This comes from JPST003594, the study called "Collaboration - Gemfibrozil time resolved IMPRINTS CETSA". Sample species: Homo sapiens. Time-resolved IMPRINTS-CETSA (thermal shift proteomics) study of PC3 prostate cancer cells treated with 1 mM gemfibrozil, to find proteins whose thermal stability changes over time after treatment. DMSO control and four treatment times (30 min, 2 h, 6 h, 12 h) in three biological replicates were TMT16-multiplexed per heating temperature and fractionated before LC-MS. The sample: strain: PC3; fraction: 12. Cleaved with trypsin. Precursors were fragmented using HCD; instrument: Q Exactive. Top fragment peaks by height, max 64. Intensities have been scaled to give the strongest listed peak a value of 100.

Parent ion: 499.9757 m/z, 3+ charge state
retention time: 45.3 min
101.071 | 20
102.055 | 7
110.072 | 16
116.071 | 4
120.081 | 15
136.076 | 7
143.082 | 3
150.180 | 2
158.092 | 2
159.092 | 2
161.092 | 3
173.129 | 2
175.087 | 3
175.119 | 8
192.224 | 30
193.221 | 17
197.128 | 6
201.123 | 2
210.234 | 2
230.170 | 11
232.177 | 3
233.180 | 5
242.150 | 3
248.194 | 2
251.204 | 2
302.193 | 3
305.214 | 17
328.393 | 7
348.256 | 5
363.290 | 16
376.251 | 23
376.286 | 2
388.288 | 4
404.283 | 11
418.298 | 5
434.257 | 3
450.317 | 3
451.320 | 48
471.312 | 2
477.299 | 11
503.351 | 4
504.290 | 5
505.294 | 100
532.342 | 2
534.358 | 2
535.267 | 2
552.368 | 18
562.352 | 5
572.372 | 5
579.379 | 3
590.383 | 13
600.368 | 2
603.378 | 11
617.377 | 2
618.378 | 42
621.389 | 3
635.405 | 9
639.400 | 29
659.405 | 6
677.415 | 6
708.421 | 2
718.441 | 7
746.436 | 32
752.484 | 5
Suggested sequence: (+304.21)-AELQISTK(+304.21) [0.99]
Mods: a TMTpro tag on the N-terminus and a TMTpro tag on K8 | Molecular formula: C54[13C]14H118N12[15N]4O20 | Theoretical neutral mass: 1496.9059 Da | Backbone bonds with an ion: 7 of 7 | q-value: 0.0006 | Organism: Homo sapiens | Observed mass: 1496.905 Da
What each peak is:
  101.071 imm(Q)
  102.055 imm(E)
  173.129 int. IS-CO
  201.123 int. IS
  242.150 int. LQ
  305.214 cleaved tag
  348.256 a1
  376.251 b1
  451.320 y1
  477.299 a2
  505.294 b2
  534.358 y2-H2O
  552.368 y2
  590.383 a3
  600.368 b3-H2O
  618.378 b3
  621.389 y3-H2O
  639.400 y3
  718.441 a4
  746.436 b4
  752.484 y4